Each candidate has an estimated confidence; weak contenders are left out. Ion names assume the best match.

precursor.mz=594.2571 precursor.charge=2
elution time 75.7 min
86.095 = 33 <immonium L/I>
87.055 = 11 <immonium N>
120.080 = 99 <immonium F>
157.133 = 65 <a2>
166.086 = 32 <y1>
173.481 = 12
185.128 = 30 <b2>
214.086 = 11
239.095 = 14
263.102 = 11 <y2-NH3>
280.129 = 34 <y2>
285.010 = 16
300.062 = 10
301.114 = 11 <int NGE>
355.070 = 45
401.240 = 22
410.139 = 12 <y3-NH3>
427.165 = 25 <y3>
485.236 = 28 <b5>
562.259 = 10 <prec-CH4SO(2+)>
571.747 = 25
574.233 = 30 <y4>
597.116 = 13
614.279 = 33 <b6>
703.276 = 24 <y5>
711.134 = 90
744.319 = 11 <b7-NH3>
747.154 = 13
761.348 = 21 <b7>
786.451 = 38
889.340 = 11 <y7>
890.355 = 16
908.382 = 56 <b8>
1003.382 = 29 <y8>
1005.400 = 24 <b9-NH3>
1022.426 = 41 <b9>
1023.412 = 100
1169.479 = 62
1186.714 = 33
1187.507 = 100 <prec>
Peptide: ALNGEEFM(+15.99)NF [99%]
PTMs: oxidation on M8; Elemental formula: C52H74N12O18S; Theoretical neutral mass: 1186.4965 Da; Share of listed intensity explained: 60%; Backbone bonds with an ion: 7 of 9; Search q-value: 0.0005; Source protein: IgG receptor FcRn large subunit p51 (FCGRT, P55899); Location: 134-143

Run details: Taxonomy: Homo sapiens. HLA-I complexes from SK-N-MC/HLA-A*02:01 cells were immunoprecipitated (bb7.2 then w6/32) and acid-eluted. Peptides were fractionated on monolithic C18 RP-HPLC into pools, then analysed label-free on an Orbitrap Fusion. Sample conditions: run type: fraction series; strain: SK-N-MC expressing HLA-A*02:01; material: cells; health: Ewing sarcoma; treatment: untreated; extract: HLA class I peptides (bb7.2 immunoprecipitation); fraction: 9. Sample preparation did not include digestion with a protease. Instrument | Orbitrap Fusion.